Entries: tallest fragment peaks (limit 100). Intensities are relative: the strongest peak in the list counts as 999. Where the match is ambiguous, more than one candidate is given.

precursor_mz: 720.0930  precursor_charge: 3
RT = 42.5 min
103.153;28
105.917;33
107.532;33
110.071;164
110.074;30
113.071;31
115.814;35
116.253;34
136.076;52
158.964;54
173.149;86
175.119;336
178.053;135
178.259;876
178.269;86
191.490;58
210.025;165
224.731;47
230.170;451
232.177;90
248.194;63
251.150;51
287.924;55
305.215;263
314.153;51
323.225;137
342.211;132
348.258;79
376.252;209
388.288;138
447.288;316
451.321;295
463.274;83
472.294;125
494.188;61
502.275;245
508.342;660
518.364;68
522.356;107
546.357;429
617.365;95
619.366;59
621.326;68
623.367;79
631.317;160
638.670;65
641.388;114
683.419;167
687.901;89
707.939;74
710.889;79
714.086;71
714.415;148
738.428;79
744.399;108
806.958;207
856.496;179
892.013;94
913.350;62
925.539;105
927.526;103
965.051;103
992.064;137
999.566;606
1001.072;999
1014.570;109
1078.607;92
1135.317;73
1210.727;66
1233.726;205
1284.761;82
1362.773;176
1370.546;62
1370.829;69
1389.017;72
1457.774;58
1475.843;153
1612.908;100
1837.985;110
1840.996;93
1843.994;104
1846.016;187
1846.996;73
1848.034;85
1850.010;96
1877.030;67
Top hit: [TMTpro]-AAVHLEGK[TMTpro]IEQAQR
How sure: 0.99
Modified residues: a TMTpro tag on the N-terminus and a TMTpro tag on K8 | Formula: C82[13C]14H162N24[15N]4O27 | Matched intensity: 35% | Backbone bonds with an ion: 10 of 13 | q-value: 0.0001 | Protein: Vinculin (Vcl, Q64727) | Taxon: Mus musculus | Precursor neutral mass: 2157.257 Da | Order not shown by the fragments: G7-K8, Q11-Q13
Peak assignments: 546.357 b3, 175.119 y1, 447.288 b2, 305.215 cleaved tag, 502.275 y4, 376.252 b1, 806.958 y11 2+, 1233.726 y8, 856.496 y12 2+, 1362.773 y9, 683.419 b4, 110.071 H immonium, 631.317 y5, 1475.843 y10, 714.415 parent-NH3 3+, 342.211 b4 2+, 744.399 y6, 925.539 b6, 1612.908 y11, 617.365 y8 2+, 892.013 y13 2+, 463.274 b6 2+, 348.258 a1, 738.428 y10 2+, 707.939 b8 2+, 714.086 parent-H2O 3+, 518.364 a3

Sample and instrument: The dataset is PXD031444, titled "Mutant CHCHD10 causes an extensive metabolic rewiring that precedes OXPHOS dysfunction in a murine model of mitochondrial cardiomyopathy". The biological source of the sample is Mus musculus. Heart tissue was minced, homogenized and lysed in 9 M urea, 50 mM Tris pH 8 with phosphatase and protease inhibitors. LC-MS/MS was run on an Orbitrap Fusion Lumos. Protease used: trypsin. Recorded with HCD fragmentation (instrument: Orbitrap Fusion Lumos).